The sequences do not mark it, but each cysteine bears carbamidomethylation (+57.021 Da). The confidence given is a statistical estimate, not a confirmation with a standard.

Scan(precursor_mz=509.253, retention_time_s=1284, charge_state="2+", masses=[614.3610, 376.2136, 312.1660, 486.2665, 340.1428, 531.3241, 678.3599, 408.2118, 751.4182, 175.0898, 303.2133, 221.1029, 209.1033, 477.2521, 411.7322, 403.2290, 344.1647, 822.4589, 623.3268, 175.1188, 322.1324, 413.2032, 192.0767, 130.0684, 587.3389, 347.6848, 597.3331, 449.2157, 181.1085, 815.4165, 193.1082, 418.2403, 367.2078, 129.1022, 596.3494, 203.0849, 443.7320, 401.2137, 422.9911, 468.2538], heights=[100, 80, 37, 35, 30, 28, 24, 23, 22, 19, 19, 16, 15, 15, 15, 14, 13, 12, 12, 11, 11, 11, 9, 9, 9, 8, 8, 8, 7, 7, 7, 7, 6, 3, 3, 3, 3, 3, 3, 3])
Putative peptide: MAHM[Oxidation]IDRK
Reliability: very strong, 99%
Close rivals: none
Modified residues: oxidation on M4 | Molecular formula: C41H72N14O12S2 | Calculated monoisotopic mass: 1016.4896 Da | Intensity explained: 63% | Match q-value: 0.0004 | Order not fixed by the main ion series: R7-K8
Peak labels: y2 (303.2133), y3 (418.2403), y4 (531.3241), y5 (678.3599), y6 (815.4165), y6²⁺ (408.2118), y7²⁺ (443.7320), b2 (203.0849), b3 (340.1428), y1-H2O (129.1022), y3-NH3 (401.2137), y5-CH4SO (614.3610), y6-CH4SO (751.4182), y6-CH4SO²⁺ (376.2136), y7-CH4SO (822.4589), y7-CH4SO²⁺ (411.7322), b3-H2O (322.1324), a2 (175.0898), p-CH4SO²⁺ (477.2521)

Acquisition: Digestion of the proteins employed trypsin. Instrument of acquisition: Orbitrap Fusion.